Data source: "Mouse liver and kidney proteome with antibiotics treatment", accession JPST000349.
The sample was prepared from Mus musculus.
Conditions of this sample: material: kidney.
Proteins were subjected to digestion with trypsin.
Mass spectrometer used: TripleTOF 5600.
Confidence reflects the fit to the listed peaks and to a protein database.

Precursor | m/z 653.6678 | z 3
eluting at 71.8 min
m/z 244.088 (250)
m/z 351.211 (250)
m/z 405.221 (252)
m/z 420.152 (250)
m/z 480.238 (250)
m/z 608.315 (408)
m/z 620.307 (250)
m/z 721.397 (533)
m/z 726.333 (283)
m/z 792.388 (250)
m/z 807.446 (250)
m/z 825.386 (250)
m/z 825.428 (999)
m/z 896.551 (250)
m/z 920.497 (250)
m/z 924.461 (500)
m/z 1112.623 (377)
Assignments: 351.21 y3 +FGK, 608.32 y5 +QE, 721.40 y6 +L, 920.50 y8 +QA, 825.43 b8, 405.22 b4-H2O
Interpretation: VPPEVMTAVDQALQEFGK
Confidence: 0.90
Chemical formula: C87H139N21O28S; Monoisotopic mass: 1957.9819 Da; Error: -0.2 ppm; Explained intensity: 46%; Backbone bonds with an ion: 5 of 17; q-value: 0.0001; Protein match: Peroxisomal 2,4-dienoyl-CoA reductase [(3E)-enoyl-CoA-producing] (Decr2, Q9WV68); Stretches of unproven order: V1-A8, V9-D10, Q11-A12, Q14-E15, F16-K18